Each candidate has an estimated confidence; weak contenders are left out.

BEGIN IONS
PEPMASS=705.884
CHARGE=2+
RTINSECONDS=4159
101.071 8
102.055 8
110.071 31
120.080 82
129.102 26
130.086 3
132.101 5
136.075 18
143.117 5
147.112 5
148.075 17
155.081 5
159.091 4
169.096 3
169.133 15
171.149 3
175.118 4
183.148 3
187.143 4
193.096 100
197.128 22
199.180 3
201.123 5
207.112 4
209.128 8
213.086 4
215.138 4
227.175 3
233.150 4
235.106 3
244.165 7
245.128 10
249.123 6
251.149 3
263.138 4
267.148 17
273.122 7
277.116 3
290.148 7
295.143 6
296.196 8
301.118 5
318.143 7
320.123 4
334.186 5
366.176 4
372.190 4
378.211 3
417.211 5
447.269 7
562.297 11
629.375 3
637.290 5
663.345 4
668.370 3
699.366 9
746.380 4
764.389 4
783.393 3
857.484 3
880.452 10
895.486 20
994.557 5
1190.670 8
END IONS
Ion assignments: 132.10 (y1+); 233.15 (y2+); 699.37 (y6+); 895.49 (y8+); 994.56 (y9+); 1190.67 (y11+); 318.14 (b2+); 417.21 (b3+); 215.14 (y2-H2O+); 193.10 (a1+); 290.15 (a2+); 296.20 (PVV internal); 334.19 (PVH internal); 366.18 (HLD internal); 447.27 (PVHL internal); 562.30 (PVHLD internal); 629.38 (PVVPVH internal); 663.35 (PVHLDT internal); 110.07 (immonium H); 136.08 (immonium Y)
Candidate: (+57.02)-YPVVPVHLDTTI - fair
Measured neutral mass: 1409.753 Da

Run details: In terms of species, the sample is from Homo sapiens. Sample details: material: Achilles tendon biopsy; clinical group: acute Achilles tendon rupture; method: C18 nanoLC, Q Exactive HF, data-dependent HCD. Protease: trypsin. Which fragmentation method? HCD.